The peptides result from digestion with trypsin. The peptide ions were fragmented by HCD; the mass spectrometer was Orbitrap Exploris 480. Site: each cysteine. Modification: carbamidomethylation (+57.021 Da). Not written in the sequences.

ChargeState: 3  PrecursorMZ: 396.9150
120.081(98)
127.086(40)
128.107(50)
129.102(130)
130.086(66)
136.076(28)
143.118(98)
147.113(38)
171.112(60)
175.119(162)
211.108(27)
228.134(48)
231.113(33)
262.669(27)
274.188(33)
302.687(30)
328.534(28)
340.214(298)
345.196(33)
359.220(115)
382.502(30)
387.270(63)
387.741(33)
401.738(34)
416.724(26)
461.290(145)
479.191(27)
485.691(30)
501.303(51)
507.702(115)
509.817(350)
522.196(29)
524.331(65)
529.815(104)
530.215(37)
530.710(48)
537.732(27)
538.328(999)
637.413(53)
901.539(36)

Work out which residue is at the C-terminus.
The residue is arginine (R).

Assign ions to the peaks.
175.119 y1 | 274.188 y2 | 387.270 y3 | 524.331 y4 | 262.669 y4 2+ | 637.413 y5 | 461.290 y7 2+ | 509.817 y8 2+ | 340.214 y8 3+ | 538.328 y9 2+ | 359.220 y9 3+ | 171.112 b2 | 401.738 b7 2+ | 501.303 y8-NH3 2+ | 529.815 y9-NH3 2+ | 143.118 a2

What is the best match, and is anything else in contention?
LGPQRIHLVR
Match confidence: confident, 99%